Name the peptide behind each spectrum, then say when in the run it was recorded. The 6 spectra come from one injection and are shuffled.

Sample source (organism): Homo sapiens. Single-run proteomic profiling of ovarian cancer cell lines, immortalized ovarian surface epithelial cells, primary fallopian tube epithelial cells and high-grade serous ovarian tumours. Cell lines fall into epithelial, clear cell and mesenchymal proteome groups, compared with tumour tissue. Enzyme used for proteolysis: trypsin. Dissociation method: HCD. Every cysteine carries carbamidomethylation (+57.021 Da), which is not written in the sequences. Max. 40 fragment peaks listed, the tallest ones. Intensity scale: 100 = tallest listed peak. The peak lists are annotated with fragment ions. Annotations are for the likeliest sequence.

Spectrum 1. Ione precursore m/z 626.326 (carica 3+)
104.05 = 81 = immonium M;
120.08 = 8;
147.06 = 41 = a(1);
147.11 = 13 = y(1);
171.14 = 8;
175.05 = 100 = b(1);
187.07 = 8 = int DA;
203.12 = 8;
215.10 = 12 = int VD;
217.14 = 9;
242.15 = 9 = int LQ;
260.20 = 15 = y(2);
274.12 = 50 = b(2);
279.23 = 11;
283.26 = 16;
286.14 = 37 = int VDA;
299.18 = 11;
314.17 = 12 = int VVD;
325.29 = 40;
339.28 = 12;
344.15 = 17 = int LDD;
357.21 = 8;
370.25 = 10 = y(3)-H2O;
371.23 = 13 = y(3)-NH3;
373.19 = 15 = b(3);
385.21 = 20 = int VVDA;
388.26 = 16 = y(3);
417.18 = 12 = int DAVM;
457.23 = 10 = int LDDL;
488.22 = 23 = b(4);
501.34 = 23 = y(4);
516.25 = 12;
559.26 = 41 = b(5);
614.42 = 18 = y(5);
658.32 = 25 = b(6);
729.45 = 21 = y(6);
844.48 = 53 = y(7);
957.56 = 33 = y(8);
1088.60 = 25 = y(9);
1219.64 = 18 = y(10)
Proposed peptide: (+43.01)-MVVDAVMMLDDLLQLK
How sure: 99%
RT: 263.0 min

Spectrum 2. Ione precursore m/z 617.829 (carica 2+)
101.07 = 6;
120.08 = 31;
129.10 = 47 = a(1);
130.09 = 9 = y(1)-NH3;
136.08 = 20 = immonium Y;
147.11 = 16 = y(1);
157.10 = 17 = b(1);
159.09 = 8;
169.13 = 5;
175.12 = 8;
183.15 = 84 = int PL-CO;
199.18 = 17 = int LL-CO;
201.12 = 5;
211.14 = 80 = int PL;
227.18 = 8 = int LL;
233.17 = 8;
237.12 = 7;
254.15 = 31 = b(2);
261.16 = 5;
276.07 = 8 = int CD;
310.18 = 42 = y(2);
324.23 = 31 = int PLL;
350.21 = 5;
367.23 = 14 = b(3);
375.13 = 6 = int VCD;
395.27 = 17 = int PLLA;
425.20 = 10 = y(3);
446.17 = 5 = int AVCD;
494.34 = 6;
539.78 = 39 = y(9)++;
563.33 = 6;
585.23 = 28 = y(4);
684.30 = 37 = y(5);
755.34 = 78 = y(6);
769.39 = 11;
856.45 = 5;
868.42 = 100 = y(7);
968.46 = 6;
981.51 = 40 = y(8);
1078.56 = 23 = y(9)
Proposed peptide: (+43.01)-LPLLAVCDYK
How sure: 99%
RT: 238.5 min

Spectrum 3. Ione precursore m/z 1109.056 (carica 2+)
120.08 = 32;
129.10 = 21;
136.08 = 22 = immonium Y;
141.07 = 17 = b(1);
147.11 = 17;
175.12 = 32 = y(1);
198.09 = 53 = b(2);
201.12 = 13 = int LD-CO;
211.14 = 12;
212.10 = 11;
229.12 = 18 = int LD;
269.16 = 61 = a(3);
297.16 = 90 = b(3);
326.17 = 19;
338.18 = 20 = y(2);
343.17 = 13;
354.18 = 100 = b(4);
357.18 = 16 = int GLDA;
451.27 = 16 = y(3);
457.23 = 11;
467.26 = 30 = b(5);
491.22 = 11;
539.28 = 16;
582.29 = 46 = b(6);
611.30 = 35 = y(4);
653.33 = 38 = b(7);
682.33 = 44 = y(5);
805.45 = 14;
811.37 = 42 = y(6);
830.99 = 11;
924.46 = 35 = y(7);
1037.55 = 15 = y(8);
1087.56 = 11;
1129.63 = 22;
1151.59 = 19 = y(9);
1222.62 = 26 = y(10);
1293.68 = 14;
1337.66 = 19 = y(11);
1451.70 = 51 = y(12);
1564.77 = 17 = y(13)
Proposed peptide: (+43.01)-PGVGLDAINDANLLEACIYR
How sure: 99%
RT: 245.7 min

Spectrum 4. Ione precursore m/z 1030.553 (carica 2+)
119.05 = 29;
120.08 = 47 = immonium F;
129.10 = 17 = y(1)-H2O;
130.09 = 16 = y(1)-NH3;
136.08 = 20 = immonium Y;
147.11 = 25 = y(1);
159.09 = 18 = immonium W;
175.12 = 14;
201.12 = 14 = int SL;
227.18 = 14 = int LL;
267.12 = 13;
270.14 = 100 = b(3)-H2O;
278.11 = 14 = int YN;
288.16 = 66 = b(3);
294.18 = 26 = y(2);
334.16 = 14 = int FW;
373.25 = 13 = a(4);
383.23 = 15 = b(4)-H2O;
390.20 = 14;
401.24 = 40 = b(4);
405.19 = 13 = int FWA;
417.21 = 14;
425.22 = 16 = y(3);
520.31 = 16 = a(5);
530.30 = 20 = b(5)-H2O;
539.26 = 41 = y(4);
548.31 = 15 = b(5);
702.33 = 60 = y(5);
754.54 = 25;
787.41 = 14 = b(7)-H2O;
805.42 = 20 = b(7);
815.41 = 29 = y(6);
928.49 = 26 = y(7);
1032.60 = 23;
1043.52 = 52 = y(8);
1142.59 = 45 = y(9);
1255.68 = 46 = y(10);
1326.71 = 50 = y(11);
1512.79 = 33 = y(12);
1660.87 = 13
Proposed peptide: SSLLFWALVDLIYNMFK
How sure: 98%
RT: 263.8 min

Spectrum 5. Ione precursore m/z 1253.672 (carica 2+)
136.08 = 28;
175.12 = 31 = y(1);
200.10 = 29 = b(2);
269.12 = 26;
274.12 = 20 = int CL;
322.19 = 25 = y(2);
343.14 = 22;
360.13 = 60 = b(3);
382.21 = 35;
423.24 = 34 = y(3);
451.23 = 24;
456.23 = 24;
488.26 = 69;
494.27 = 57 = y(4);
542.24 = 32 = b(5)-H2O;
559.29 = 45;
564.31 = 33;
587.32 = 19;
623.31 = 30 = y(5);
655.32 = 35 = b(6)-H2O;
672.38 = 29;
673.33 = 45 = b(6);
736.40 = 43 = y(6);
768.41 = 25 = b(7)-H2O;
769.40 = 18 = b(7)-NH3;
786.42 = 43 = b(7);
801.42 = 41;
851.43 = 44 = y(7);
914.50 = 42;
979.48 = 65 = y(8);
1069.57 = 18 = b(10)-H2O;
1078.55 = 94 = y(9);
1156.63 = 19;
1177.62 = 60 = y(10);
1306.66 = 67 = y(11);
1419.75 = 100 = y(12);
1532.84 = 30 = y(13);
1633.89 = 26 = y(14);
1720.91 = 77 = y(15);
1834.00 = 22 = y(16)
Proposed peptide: AQCLSLISTILEVVQDLEATFR
How sure: 99%
RT: 262.5 min

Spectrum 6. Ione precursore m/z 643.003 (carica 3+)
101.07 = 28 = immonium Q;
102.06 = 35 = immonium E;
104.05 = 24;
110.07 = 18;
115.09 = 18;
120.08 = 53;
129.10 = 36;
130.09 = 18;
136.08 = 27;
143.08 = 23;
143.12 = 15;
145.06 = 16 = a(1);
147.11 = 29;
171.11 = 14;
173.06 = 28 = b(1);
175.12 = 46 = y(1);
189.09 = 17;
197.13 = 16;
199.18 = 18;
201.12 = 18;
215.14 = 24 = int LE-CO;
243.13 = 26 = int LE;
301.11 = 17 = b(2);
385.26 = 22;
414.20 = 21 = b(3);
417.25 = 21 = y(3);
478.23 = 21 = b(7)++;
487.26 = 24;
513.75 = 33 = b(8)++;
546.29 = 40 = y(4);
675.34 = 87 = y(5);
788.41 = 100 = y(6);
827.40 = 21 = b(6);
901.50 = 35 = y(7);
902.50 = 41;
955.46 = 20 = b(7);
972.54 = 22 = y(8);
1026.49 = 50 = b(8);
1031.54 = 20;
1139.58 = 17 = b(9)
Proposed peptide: (+43.01)-EQLRQEQALLEEIER
How sure: 99%
RT: 209.3 min